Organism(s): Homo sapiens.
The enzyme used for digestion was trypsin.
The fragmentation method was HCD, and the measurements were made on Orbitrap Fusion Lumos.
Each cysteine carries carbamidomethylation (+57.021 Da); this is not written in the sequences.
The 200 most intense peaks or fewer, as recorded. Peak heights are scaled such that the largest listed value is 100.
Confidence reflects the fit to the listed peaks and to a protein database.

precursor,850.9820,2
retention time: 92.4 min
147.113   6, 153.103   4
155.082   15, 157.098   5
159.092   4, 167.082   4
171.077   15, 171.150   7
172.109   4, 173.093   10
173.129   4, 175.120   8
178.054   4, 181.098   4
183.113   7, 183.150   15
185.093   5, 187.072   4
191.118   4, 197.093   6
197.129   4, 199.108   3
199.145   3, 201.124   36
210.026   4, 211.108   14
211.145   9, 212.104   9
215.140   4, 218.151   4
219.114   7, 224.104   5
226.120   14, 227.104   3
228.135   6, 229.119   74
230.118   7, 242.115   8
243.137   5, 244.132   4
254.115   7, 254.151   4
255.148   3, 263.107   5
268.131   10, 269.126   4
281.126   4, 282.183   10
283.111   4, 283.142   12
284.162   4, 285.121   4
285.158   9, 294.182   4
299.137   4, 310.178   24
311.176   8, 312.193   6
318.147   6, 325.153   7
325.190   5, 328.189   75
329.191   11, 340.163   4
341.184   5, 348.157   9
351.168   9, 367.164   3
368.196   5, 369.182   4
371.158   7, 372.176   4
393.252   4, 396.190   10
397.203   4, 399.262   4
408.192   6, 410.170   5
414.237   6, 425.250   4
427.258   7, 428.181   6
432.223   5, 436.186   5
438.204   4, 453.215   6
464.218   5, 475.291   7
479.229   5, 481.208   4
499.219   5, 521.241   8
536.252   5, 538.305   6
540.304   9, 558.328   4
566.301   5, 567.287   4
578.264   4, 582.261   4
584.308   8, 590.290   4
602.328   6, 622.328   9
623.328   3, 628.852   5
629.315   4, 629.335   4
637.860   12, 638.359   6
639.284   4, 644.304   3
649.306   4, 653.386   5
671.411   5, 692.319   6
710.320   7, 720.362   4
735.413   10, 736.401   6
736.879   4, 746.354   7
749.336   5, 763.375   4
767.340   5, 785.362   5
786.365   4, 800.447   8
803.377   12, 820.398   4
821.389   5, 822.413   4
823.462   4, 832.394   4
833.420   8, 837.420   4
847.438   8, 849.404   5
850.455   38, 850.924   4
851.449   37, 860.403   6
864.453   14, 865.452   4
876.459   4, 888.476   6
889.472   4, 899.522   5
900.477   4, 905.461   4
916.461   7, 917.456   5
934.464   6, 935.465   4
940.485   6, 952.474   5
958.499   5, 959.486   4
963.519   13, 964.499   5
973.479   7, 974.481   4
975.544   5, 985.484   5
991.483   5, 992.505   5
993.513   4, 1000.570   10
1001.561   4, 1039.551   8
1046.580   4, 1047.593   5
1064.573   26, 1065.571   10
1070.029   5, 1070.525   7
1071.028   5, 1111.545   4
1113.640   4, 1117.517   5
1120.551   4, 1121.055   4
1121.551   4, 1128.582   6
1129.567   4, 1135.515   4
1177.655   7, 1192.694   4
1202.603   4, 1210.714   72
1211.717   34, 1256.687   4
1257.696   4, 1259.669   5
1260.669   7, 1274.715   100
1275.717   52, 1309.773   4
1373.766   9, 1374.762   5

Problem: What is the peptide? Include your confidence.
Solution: EVVVPLTVELM(+15.99)GTVAK
Conf.: 0.99
Alternative assignments: n/a

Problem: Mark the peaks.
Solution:
m/z 147.113: y1
m/z 171.150: internal-VV-CO
m/z 183.150: internal-PL-CO
m/z 197.129: internal-VP
m/z 199.145: internal-VV
m/z 201.124: a2
m/z 211.108: b2-H2O
m/z 211.145: internal-PL
m/z 215.140: internal-LT
m/z 218.151: y2
m/z 229.119: b2
m/z 243.137: internal-EL
m/z 294.182: internal-PLT-H2O
m/z 310.178: b3-H2O
m/z 312.193: internal-PLT
m/z 328.189: b3
m/z 329.191: b3 M+1
m/z 399.262: a4
m/z 427.258: b4
m/z 475.291: y5
m/z 540.304: internal-PLTVE
m/z 558.328: y6-CH4SO
m/z 622.328: y6
m/z 623.328: y6 M+1
m/z 628.852: y12-H2O(2+)
m/z 637.860: y12(2+)
m/z 638.359: y12(2+) M+1
m/z 671.411: y7-CH4SO
m/z 735.413: y7
m/z 847.438: y8-NH3
m/z 864.453: y8
m/z 865.452: y8 M+1
m/z 899.522: y9-CH4SO
m/z 963.519: y9
m/z 1000.570: y10-CH4SO
m/z 1064.573: y10
m/z 1065.571: y10 M+1
m/z 1177.655: y11
m/z 1210.714: y12-CH4SO
m/z 1211.717: y12-CH4SO M+1
m/z 1256.687: y12-H2O
m/z 1257.696: y12-H2O M+1
m/z 1274.715: y12
m/z 1275.717: y12 M+1
m/z 1309.773: y13-CH4SO
m/z 1373.766: y13
m/z 1374.762: y13 M+1

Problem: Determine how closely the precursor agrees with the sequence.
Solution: Referenced to the computed m/z of 850.9788, the error is +3.8 ppm.

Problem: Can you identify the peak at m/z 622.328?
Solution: The peak at m/z 622.328 belongs to y6, i.e. the last 6 residues (MGTVAK), charge 1+.

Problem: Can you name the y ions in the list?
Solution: y1, y2, y5, y6, y7, y8, y9, y10, y11, y12 and y13.

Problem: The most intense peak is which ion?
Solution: m/z 1274.715 is assigned as y12, that is, the last 12 residues (PLTVELMGTVAK), charge 1+.